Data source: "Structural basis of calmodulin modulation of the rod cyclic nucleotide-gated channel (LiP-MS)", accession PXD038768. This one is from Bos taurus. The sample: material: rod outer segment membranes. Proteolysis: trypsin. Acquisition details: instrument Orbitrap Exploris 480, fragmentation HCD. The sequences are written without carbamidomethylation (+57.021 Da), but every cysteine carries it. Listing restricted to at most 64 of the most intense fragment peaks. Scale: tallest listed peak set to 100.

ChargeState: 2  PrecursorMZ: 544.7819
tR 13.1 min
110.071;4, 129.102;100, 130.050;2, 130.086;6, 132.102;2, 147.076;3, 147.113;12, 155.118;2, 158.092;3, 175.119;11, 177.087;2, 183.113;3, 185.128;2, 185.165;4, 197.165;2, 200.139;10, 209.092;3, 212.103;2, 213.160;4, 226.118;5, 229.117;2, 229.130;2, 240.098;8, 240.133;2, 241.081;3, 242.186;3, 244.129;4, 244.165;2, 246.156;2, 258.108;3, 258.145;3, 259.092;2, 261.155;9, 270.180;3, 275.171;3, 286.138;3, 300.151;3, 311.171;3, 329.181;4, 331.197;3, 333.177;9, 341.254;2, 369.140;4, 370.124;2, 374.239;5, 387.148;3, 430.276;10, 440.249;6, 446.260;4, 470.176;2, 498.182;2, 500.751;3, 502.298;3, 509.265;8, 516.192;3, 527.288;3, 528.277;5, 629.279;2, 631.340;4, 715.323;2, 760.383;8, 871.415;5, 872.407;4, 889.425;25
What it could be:
- AKEEEQLNK (confidence 0.99)
Elemental formula: C45H77N13O18; Monoisotopic mass: 1087.5510 Da; Precursor mass error: -1.6 ppm; Intensity explained: 60%; Cleavages seen: 8 of 8; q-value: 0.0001; Taxon: Bos taurus; Measured neutral mass: 1087.549 Da; Residues the ladder does not order: none
Assignments: 129.102 = y1-H2O; 889.425 = y7; 147.113 = y1; 200.139 = b2; 261.155 = y2; 509.265 = y8^2; 760.383 = y6; 130.086 = y1-NH3; 374.239 = y3; 871.415 = y7-H2O; 369.140 = EEQ-H2O internal; 631.340 = y5; 329.181 = b3; 244.129 = y2-NH3; 183.113 = b2-NH3; 502.298 = y4; 311.171 = b3-H2O; 500.751 = y8-NH3^2; 387.148 = EEQ internal; 516.192 = EEEQ internal; 715.323 = b6